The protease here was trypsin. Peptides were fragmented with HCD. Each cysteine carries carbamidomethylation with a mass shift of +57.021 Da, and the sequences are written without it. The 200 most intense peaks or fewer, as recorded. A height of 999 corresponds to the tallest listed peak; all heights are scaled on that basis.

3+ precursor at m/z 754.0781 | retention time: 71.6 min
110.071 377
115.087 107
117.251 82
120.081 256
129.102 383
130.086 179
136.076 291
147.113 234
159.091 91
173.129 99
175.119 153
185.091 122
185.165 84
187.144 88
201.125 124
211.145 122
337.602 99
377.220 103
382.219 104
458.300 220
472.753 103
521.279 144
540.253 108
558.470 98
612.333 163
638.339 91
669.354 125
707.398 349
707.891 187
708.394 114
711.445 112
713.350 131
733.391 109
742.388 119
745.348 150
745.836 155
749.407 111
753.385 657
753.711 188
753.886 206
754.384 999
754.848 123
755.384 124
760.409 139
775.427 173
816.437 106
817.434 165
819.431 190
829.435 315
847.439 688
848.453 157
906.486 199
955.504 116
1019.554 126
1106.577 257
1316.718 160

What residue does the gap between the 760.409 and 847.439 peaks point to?
The distance between the peaks is 87.030, which fits the residue mass of serine (S), 87.032.

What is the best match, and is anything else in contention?
GAPRPPPSSPPLSIMGLM(+15.99)PLTK - very likely, 90%; or GAPRPPPSSPPLSIM(+15.99)GLMPLTK - long shot, 5%
Positional isomers that this scan does not fully resolve.

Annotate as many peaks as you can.
m/z 129.102: y1-H2O
m/z 130.086: y1-NH3
m/z 147.113: y1
m/z 173.129: LS-CO internal
m/z 185.091: PS internal
m/z 201.125: LS internal
m/z 211.145: PL internal
m/z 382.219: b4
m/z 458.300: y4
m/z 472.753: b10²⁺
m/z 521.279: b11²⁺
m/z 612.333: b13-H2O²⁺
m/z 669.354: b14-NH3²⁺
m/z 707.398: y13²⁺
m/z 742.388: b8-H2O
m/z 760.409: b8
m/z 775.427: y7
m/z 819.431: b17-H2O²⁺
m/z 829.435: b9-H2O
m/z 847.439: b9
m/z 906.486: y8
m/z 1019.554: y9
m/z 1106.577: y10
m/z 1316.718: y12